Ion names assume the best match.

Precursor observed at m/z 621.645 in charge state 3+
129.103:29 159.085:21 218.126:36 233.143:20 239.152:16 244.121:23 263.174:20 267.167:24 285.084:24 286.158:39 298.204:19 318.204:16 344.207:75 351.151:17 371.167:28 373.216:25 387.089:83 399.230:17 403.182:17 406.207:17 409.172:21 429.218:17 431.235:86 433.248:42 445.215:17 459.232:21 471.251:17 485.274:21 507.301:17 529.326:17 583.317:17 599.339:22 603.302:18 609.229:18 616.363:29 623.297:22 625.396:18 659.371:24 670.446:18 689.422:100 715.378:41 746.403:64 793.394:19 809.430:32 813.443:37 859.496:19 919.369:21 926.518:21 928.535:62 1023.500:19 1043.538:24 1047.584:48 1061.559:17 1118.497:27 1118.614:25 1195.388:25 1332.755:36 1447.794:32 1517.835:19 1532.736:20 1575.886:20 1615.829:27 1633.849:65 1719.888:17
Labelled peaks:
ion	m/z
y5	659.371
y6 +S	746.403
y7 +L	859.496
y9 +ST	1047.584
y10 +A	1118.614
y11++ +L	616.363
y12 +T	1332.755
y13 +D	1447.794
y14 +W	1633.849
y13-H2O++	715.378
y14-H2O	1615.829
Sequence: DNWDTLASTLSKVREQ (confident)
Mods: none
Calculated monoisotopic mass: 1861.9170 Da
Share of listed intensity explained: 22%
Bond coverage: 9 of 15
Species: Bos taurus
Neutral mass: 1861.913 Da
Order not fixed by the main ion series: D1-N2, S8-T9, K12-Q16

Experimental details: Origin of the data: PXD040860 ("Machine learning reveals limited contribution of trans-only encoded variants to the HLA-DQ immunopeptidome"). Origin (species): Homo sapiens. The sample: run type: fraction series; strain: IHW09052; material: HLA-homozygous B lymphoblastoid cells; medium: RPMI with 15% fetal bovine serum and sodium pyruvate; extract: HLA-DQ-bound peptides (SPVL3 antibody affinity eluate); fraction: RP-HPLC fraction 24. These peptides were analyzed without prior protease digestion. Spectra from TripleTOF 5600.